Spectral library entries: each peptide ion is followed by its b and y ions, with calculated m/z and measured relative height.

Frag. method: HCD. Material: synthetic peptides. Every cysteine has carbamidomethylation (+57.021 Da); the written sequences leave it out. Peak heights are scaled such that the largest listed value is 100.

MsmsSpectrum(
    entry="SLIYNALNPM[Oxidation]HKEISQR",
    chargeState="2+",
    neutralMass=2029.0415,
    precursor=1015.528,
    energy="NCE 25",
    ions=[(175.12,12,"y1"),(201.12,13,"b2"),(303.18,6,"y2"),(314.21,25,"b3"),(390.21,32,"y3"),(477.27,5,"b4"),(503.29,28,"y4"),(591.31,7,"b5"),(628.31,6,"y10^2"),(632.34,28,"y5"),(662.35,31,"b6"),(684.86,5,"y11^2"),(720.37,11,"y12^2"),(760.43,26,"y6"),(775.43,16,"b7"),(777.40,18,"y13^2"),(858.93,48,"y14^2"),(889.48,20,"b8"),(897.49,15,"y7"),(915.47,21,"y15^2"),(972.01,5,"y16^2"),(1044.53,3,"y8"),(1133.57,4,"b10"),(1141.58,100,"y9"),(1255.62,47,"y10"),(1270.62,6,"b11"),(1368.71,16,"y11"),(1398.72,8,"b12"),(1439.74,8,"y12"),(1527.76,11,"b13"),(1553.79,8,"y13"),(1640.85,8,"b14"),(1716.85,9,"y14"),(1855.94,6,"b16")]
)

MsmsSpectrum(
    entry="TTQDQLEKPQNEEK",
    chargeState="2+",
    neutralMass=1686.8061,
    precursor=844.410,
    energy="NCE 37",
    ions=[(147.11,10,"y1"),(203.10,11,"b2"),(276.16,13,"y2"),(331.16,3,"b3"),(405.20,3,"y3"),(446.19,10,"b4"),(519.24,18,"y4"),(574.25,5,"b5"),(621.82,2,"y10^2"),(647.30,4,"y5"),(679.33,2,"y11^2"),(687.33,4,"b6"),(743.36,3,"y12^2"),(744.35,100,"y6"),(872.45,24,"y7"),(1001.49,16,"y8"),(1114.57,13,"y9"),(1242.63,3,"y10"),(1357.66,8,"y11"),(1485.72,2,"y12")]
)

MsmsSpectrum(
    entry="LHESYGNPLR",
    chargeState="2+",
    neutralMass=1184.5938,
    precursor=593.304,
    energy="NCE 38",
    ions=[(175.12,22,"y1"),(251.15,94,"b2"),(288.20,1,"y2"),(380.19,21,"b3"),(385.26,13,"y3"),(467.22,2,"b4"),(468.23,1,"y8^2"),(499.30,3,"y4"),(536.76,27,"y9^2"),(556.32,15,"y5"),(687.31,1,"b6"),(719.38,15,"y6"),(801.35,2,"b7"),(806.42,73,"y7"),(898.41,1,"b8"),(935.46,100,"y8"),(1011.49,1,"b9"),(1072.52,3,"y9")]
)

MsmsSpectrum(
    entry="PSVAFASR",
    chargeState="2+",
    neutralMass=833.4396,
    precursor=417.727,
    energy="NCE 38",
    ions=[(175.12,36,"y1"),(185.09,50,"b2"),(262.15,7,"y2"),(284.16,10,"b3"),(333.19,14,"y3"),(355.20,3,"b4"),(480.26,31,"y4"),(551.29,70,"y5"),(650.36,47,"y6"),(660.34,1,"b7"),(737.39,100,"y7")]
)

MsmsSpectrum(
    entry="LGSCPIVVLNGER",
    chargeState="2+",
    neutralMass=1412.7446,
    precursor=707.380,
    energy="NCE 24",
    ions=[(171.11,4,"b2"),(175.12,3,"y1"),(258.14,6,"b3"),(304.16,2,"y2"),(361.18,5,"y3"),(418.18,29,"b4"),(450.27,1,"y8^2"),(475.23,10,"y4"),(498.80,20,"y9^2"),(515.23,4,"b5"),(578.81,22,"y10^2"),(588.31,23,"y5"),(622.33,4,"y11^2"),(628.31,7,"b6"),(650.84,3,"y12^2"),(687.38,35,"y6"),(727.38,10,"b7"),(786.45,24,"y7"),(826.45,5,"b8"),(899.53,8,"y8"),(939.53,2,"b9"),(996.58,100,"y9"),(1053.58,1,"b10"),(1156.61,3,"y10"),(1239.64,1,"b12"),(1243.65,1,"y11"),(1300.67,2,"y12")]
)

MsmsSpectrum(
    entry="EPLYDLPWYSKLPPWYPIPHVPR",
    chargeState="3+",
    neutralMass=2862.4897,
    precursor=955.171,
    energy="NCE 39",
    ions=[(175.12,19,"y1"),(227.10,11,"b2"),(254.65,4,"y4^2"),(272.17,36,"y2"),(303.18,9,"y5^2"),(340.19,4,"b3"),(371.24,14,"y3"),(408.25,4,"y7^2"),(508.30,8,"y4"),(605.35,74,"y5"),(618.28,5,"b5"),(679.87,14,"y11^2"),(718.44,9,"y6"),(731.36,5,"b6"),(815.49,100,"y7"),(978.55,27,"y8"),(1164.63,17,"y9"),(1261.68,40,"y10"),(1262.66,24,"y20^2"),(1358.74,90,"y11"),(1471.82,9,"y12")]
)

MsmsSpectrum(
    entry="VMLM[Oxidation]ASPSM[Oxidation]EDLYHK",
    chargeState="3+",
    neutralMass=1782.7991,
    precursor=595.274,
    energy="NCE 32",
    ions=[(147.11,42,"y1"),(231.12,93,"b2"),(284.17,48,"y2"),(338.18,5,"y5^2"),(344.20,16,"b3"),(447.24,29,"y3"),(476.22,8,"y7^2"),(491.24,14,"b4"),(519.73,10,"y8^2"),(560.32,27,"y4"),(562.27,6,"b5"),(568.26,100,"y9^2"),(611.77,41,"y10^2"),(647.29,18,"y11^2"),(649.30,11,"b6"),(675.35,29,"y5"),(720.81,29,"y12^2"),(777.35,23,"y13^2"),(804.39,35,"y6"),(951.42,16,"y7"),(1038.46,19,"y8"),(1135.51,76,"y9"),(1222.54,17,"y10"),(1293.58,26,"y11")]
)

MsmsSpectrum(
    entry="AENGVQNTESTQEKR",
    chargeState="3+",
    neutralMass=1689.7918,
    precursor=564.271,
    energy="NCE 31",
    ions=[(175.12,10,"y1"),(201.09,63,"b2"),(303.21,13,"y2"),(372.15,5,"b4"),(374.70,6,"y6^2"),(489.75,8,"y8^2"),(546.77,23,"y9^2"),(610.80,56,"y10^2"),(660.33,22,"y11^2"),(661.36,7,"y5"),(688.84,60,"y12^2"),(745.86,100,"y13^2"),(748.39,24,"y6"),(810.38,7,"y14^2"),(877.44,16,"y7"),(978.49,14,"y8"),(1092.53,19,"y9"),(1220.59,9,"y10")]
)

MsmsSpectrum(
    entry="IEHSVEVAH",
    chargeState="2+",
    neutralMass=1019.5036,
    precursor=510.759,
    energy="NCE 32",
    ions=[(156.08,100,"y1"),(227.11,22,"y2"),(228.12,1,"y4^2"),(243.13,8,"b2"),(326.18,7,"y3"),(380.19,20,"b3"),(389.70,86,"y7^2"),(454.22,18,"y8^2"),(455.22,8,"y4"),(467.22,7,"b4"),(554.29,12,"y5"),(566.29,4,"b5"),(641.33,40,"y6"),(695.34,14,"b6"),(778.38,19,"y7"),(794.40,11,"b7"),(865.44,9,"b8"),(907.43,4,"y8")]
)

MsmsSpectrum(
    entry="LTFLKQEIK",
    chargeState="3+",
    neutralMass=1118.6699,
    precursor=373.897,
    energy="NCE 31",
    ions=[(147.11,100,"y1"),(260.20,46,"y2"),(379.74,30,"y6^2"),(453.28,38,"y7^2"),(503.80,38,"y8^2"),(517.30,25,"y4"),(645.39,63,"y5"),(758.48,75,"y6")]
)

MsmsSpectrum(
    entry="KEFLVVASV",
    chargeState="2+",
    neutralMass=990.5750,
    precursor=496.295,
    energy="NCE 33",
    ions=[(118.09,44,"y1"),(205.12,100,"y2"),(258.14,35,"b2"),(276.16,9,"y3"),(309.19,2,"b5^2"),(358.72,3,"b6^2"),(375.22,1,"y4"),(405.21,8,"b3"),(518.30,18,"b4"),(617.37,71,"b5"),(716.43,50,"b6"),(787.47,25,"b7"),(874.50,8,"b8")]
)